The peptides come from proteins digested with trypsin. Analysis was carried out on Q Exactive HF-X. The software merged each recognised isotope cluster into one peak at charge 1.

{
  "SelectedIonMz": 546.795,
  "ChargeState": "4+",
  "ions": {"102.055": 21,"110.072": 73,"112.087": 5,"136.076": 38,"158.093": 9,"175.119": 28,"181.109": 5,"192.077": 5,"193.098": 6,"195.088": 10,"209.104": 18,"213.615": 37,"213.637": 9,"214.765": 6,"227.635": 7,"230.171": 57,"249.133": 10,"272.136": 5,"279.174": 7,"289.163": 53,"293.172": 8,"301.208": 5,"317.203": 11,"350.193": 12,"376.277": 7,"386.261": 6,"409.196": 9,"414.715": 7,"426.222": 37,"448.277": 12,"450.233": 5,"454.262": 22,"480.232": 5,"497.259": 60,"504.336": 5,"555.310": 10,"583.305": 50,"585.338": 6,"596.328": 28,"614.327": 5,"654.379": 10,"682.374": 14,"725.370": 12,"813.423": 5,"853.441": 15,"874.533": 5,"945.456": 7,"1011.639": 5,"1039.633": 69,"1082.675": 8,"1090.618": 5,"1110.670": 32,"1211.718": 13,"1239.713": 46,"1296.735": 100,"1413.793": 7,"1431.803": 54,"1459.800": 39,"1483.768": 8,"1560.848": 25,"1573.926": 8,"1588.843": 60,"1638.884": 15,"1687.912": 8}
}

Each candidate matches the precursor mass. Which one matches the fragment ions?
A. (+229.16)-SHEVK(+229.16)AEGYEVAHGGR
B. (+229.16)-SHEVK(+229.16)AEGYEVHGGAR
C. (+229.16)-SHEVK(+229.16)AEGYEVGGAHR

It's A: (+229.16)-SHEVK(+229.16)AEGYEVAHGGR. The b and y ions that match come to 21 for A, 18 for B and 18 for C.

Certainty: very high
Assignments:
102.06 → immonium E
110.07 → immonium H
112.09 → immonium R-NH3
136.08 → immonium Y
158.09 → y1-NH3
175.12 → y1
181.11 → internal AH-CO
195.09 → internal HG
209.10 → internal AH
213.62 → y4^2
227.64 → b2^2
230.17 → whole tag
249.13 → y5^2
272.14 → y3-NH3
289.16 → y3
317.20 → b1
409.20 → y4-NH3
426.22 → y4
454.26 → b2
480.23 → y5-NH3
497.26 → y5
555.31 → a3
583.31 → b3
596.33 → y6
654.38 → a4
682.37 → b4
725.37 → y7
945.46 → y9
1011.64 → a5
1039.63 → b5
1082.68 → a6
1110.67 → b6
1211.72 → a7
1239.71 → b7
1296.74 → b8
1431.80 → a9
1459.80 → b9
1560.85 → a10
1588.84 → b10
1687.91 → b11